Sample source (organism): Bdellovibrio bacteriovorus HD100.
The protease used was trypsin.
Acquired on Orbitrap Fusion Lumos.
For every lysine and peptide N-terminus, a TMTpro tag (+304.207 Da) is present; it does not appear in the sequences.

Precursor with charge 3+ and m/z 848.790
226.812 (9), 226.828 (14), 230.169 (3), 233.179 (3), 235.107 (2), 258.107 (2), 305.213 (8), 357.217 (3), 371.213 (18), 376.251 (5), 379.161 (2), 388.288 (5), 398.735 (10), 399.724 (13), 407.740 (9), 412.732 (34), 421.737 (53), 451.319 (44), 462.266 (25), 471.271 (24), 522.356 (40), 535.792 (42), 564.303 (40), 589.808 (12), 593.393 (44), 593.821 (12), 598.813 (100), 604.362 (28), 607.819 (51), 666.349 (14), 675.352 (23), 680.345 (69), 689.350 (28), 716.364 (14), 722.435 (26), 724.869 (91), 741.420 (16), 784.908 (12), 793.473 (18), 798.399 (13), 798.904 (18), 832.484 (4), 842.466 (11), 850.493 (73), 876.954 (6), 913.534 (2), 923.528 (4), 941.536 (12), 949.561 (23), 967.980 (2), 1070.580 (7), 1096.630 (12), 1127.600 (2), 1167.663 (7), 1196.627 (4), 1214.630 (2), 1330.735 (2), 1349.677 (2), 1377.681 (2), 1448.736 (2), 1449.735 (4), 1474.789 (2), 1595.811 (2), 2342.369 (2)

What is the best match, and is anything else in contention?
AIDHTVEGSYAFVGAEAAK
Estimated confidence: very high, 99%

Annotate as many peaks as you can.
598.813 [b(9)-H2O(2+)] | 724.869 [b(11)(2+)] | 850.493 [y(6)] | 680.345 [b(10)-H2O(2+)] | 421.737 [b(5)(2+)] | 607.819 [b(9)(2+)] | 593.393 [y(3)] | 451.319 [y(1)] | 535.792 [b(7)(2+)] | 564.303 [b(8)(2+)] | 522.356 [y(2)] | 412.732 [b(5)-H2O(2+)] | 604.362 [b(3)] | 689.350 [b(10)(2+)] | 722.435 [y(4)] | 462.266 [b(6)-H2O(2+)] | 471.271 [b(6)(2+)] | 949.561 [y(7)] | 793.473 [y(5)] | 798.904 [b(12)(2+)+i] | 371.213 [b(4)(2+)] | 741.420 [b(4)] | 798.399 [b(12)(2+)] | 1096.630 [y(8)] | 941.536 [b(6)] | 842.466 [b(5)] | 305.213 [whole tag] | 1070.580 [b(7)] | 1167.663 [y(9)] | 376.251 [b(1)] | 1449.735 [b(11)+i] | 832.484 [y(6)-H2O] | 923.528 [b(6)-H2O] | 1196.627 [b(9)-H2O] | 379.161 [internal GSYA] | 1330.735 [y(10)] | 1127.600 [b(8)] | 1448.736 [b(11)] | 1474.789 [y(12)] | 1377.681 [b(10)] | 1595.811 [b(12)] | 258.107 [internal GAE] | 1214.630 [b(9)] | 235.107 [internal YA]

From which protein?
Ribonuclease Y 1 (rny1, Q6MNQ3), residues 374 to 392.

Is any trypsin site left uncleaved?
There are none.

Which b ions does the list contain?
b1, b3, b4, b5, b6, b7, b8, b9, b10, b11 and b12.